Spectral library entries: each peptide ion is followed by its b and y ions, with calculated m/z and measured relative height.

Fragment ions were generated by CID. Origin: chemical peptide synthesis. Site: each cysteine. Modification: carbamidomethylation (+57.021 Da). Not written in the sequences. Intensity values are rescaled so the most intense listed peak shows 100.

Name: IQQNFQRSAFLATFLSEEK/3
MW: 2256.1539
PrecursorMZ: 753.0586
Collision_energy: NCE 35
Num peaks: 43
242.150 5 b2
276.155 10 y2
303.161 1 y5 2+
370.208 3 b3
405.198 24 y3
427.219 2 y7 2+
458.243 6 b7 2+
462.737 2 y8 2+
484.251 2 b4
492.230 70 y4
501.759 5 b8 2+
537.278 49 b9 2+
592.814 7 y10 2+
605.314 33 y5
610.812 84 b10 2+
628.332 3 y11 2+
631.320 8 b5
667.354 100 b11 2+
671.848 7 y12 2+
702.873 82 b12 2+
759.378 3 b6
853.430 80 y7
887.462 12 y15 2+
915.480 6 b7
924.467 87 y8
926.989 45 b16 2+
944.484 15 y16 2+
991.510 10 b17 2+
1002.512 3 b8
1008.513 82 y17 2+
1037.551 33 y9
1056.031 35 b18 2+
1072.542 7 y18 2+
1073.549 19 b9
1184.620 27 y10
1220.617 9 b10
1255.657 1 y11
1333.701 4 b11
1342.689 1 y12
1404.738 1 b12
1626.849 1 y14
1652.854 1 b14
1852.970 1 b16

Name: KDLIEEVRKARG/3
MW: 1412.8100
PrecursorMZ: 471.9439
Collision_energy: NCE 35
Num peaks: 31
152.092 1 y3 2+
179.110 1 b3 2+
216.140 1 y4 2+
232.140 1 y2
235.652 1 b4 2+
244.129 1 b2
294.190 1 y5 2+
300.174 1 b5 2+
303.178 1 y3
343.725 28 y6 2+
357.213 1 b3
364.695 1 b6 2+
408.246 6 y7 2+
414.229 1 b7 2+
431.272 1 y4
472.767 1 y8 2+
492.280 1 b8 2+
529.309 12 y9 2+
556.327 1 b9 2+
585.851 23 y10 2+
591.846 1 b10 2+
599.340 1 b5
643.365 100 y11 2+
686.442 1 y6
728.383 4 b6
815.485 1 y7
827.451 1 b7
944.527 1 y8
983.552 1 b8
1057.611 1 y9
1111.647 1 b9

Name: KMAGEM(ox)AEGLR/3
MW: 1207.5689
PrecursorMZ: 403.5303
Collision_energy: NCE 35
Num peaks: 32
166.094 1 b3 2+
173.116 2 y3 2+
175.119 12 y1
194.604 1 b4 2+
237.637 4 y4 2+
259.126 3 b5 2+
260.143 9 b2
273.156 13 y5 2+
288.203 6 y2
331.180 15 b3
332.643 60 b6 2+
345.224 100 y3
346.673 45 y6 2+
368.162 45 b7 2+
388.201 8 b4
411.195 1 y7 2+
439.705 14 y8 2+
461.194 5 b9 2+
474.267 59 y4
475.224 30 y9 2+
517.244 53 b5
517.736 53 b10 2+
540.744 7 y10 2+
545.304 61 y5
664.279 18 b6
692.340 1 y6
735.316 11 b7
821.382 1 y7
864.359 1 b8
878.404 1 y8
921.380 1 b9
949.441 1 y9

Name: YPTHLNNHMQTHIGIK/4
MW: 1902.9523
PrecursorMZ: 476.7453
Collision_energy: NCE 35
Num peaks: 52
147.113 2 y1
159.113 1 y3 2+
189.792 1 y5 3+
215.655 1 y4 2+
223.475 1 y6 3+
250.119 1 b4 2+
260.197 1 y2
261.123 6 b2
266.161 1 y7 3+
284.184 1 y5 2+
306.661 1 b5 2+
309.841 1 y8 3+
317.218 3 y3
334.708 1 y6 2+
355.527 3 y9 3+
363.682 1 b6 2+
393.541 1 y10 3+
398.737 2 y7 2+
412.857 2 b10 3+
420.704 3 b7 2+
430.302 7 y4
431.556 9 y11 3+
464.258 8 y8 2+
469.250 6 y12 3+
489.233 4 b8 2+
492.226 2 b12 3+
499.230 3 b4
514.937 15 y13 3+
532.787 4 y9 2+
548.619 31 y14 3+
548.928 31 b14 3+
554.753 1 b9 2+
567.361 2 y5
580.970 100 y15 3+
586.623 9 b15 3+
589.809 1 y10 2+
612.314 1 b5
618.783 2 b10 2+
646.830 5 y11 2+
668.409 3 y6
669.306 2 b11 2+
703.372 5 y12 2+
726.357 1 b6
737.836 4 b12 2+
771.902 2 y13 2+
794.378 1 b13 2+
796.468 2 y7
822.425 1 y14 2+
822.889 1 b14 2+
840.400 1 b7
870.952 1 y15 2+
927.508 1 y8

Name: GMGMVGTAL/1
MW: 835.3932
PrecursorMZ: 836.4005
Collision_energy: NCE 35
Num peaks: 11
246.091 1 b3
304.187 1 y3
361.208 1 y4
377.131 3 b4
460.277 27 y5
476.200 34 b5
533.221 9 b6
591.317 8 y6
634.269 17 b7
648.339 14 y7
705.306 100 b8

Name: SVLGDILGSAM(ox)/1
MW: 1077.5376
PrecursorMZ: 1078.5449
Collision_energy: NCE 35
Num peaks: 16
300.192 1 b3
324.122 2 y3
357.213 1 b4
381.144 10 y4
472.240 7 b5
494.228 84 y5
585.324 26 b6
607.312 28 y6
698.408 84 b7
722.339 6 y7
755.430 36 b8
779.360 42 y8
842.462 74 b9
892.444 85 y9
913.499 100 b10
991.513 1 y10

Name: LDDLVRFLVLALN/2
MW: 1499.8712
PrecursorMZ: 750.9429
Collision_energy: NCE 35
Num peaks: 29
229.118 1 b2
246.145 3 y2
317.182 4 y3
344.145 1 b3
430.237 7 b7 2+
430.266 7 y4
457.229 1 b4
473.298 1 y8 2+
522.832 3 y9 2+
529.334 5 y5
536.313 3 b9 2+
556.298 2 b5
579.374 7 y10 2+
592.856 15 b10 2+
628.374 100 b11 2+
642.419 1 y6
684.916 69 b12 2+
694.401 4 y12 2+
712.399 3 b6
789.487 1 y7
859.467 2 b7
945.588 2 y8
972.551 18 b8
1044.656 1 y9
1071.620 35 b9
1157.740 1 y10
1184.704 22 b10
1255.741 15 b11
1368.825 1 b12

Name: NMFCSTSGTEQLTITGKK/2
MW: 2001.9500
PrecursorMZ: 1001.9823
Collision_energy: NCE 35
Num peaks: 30
332.229 12 y3
393.159 43 b3
433.277 41 y4
546.361 40 y5
553.190 13 b4
588.335 6 y11 2+
640.222 5 b5
647.409 49 y6
682.375 5 y13 2+
741.269 13 b6
760.493 22 y7
805.906 26 y15 2+
828.302 13 b7
879.441 100 y16 2+
888.551 55 y8
944.961 33 y17 2+
986.371 17 b9
1017.594 34 y9
1118.642 29 y10
1175.663 75 y11
1262.695 72 y12
1356.556 15 b12
1363.743 32 y13
1450.775 56 y14
1457.604 3 b13
1570.688 8 b14
1610.805 27 y15
1671.735 5 b15
1728.757 1 b16
1757.874 2 y16

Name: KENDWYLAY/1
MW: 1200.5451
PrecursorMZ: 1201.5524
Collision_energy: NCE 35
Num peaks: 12
366.202 1 y3
372.188 1 b3
487.215 12 b4
529.266 1 y4
673.294 10 b5
715.345 2 y5
830.372 1 y6
836.357 25 b6
944.415 1 y7
949.441 51 b7
1020.479 100 b8
1073.457 1 y8

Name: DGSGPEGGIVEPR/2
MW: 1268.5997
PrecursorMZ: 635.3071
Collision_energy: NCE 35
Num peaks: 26
260.088 2 b3
272.172 100 y2
317.109 3 b4
364.208 1 y7 2+
401.214 67 y3
414.162 1 b5
477.256 45 y9 2+
500.283 59 y4
505.767 39 y10 2+
543.205 26 b6
549.283 34 y11 2+
577.794 20 y12 2+
600.226 12 b7
613.367 28 y5
657.247 3 b8
670.388 34 y6
727.410 64 y7
770.332 18 b9
856.452 9 y8
869.400 37 b10
953.505 41 y9
998.443 61 b11
1010.527 12 y10
1095.495 2 b12
1097.559 1 y11
1154.580 1 y12

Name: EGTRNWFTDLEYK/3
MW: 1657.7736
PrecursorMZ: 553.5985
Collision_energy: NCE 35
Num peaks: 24
187.071 1 b2
276.655 3 y4 2+
288.119 1 b3
310.176 13 y2
334.169 1 y5 2+
372.675 3 b6 2+
384.692 21 y6 2+
439.219 6 y3
444.220 2 b4
446.209 6 b7 2+
458.227 10 y7 2+
496.733 22 b8 2+
558.263 1 b5
608.288 1 y9 2+
667.330 24 y5
675.310 9 b11 2+
736.862 3 y11 2+
744.342 9 b6
756.841 5 b12 2+
768.377 100 y6
891.411 3 b7
915.446 23 y7
992.458 2 b8
1101.525 1 y8